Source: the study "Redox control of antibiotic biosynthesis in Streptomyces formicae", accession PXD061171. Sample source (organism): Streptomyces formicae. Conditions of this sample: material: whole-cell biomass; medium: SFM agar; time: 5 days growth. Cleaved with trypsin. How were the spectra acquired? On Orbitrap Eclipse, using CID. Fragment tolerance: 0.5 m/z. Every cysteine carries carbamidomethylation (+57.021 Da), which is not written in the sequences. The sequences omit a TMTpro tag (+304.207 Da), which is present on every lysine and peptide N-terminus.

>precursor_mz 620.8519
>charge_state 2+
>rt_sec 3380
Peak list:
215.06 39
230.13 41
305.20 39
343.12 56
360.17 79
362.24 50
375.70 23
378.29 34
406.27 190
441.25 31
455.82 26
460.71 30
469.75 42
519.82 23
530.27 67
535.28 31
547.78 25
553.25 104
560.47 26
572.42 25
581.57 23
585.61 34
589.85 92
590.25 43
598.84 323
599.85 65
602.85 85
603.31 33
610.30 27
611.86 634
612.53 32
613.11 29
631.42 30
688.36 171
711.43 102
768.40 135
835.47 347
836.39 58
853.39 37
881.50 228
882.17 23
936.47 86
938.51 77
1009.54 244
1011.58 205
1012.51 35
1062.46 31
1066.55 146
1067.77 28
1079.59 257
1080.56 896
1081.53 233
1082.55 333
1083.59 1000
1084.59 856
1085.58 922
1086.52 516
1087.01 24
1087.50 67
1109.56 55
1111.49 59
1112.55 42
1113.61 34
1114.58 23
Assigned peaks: {"y2-17": 215.06, "y4-17": 343.12, "y4": 360.17, "a1": 378.29, "b1": 406.27, "y6": 530.27, "b2-18": 535.28, "b2": 553.25, "b3": 610.30, "precursor-18^2": 611.86, "y7": 631.42, "y8": 688.36, "b4": 711.43, "b5": 768.40, "y9": 835.47, "y9 isotope": 836.39, "b6": 881.50, "b7": 938.51, "b8": 1009.54, "b9": 1066.55}
Candidates, best first:
1) TFGTGIGAGR - almost certain, 99%
Molecular formula: C48[13C]7H90N14[15N]2O16 | Precursor error: -0.3 ppm | Matched intensity: 29% | Cleavages seen: 9 of 9 | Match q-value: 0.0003 | Observed mass: 1239.689 Da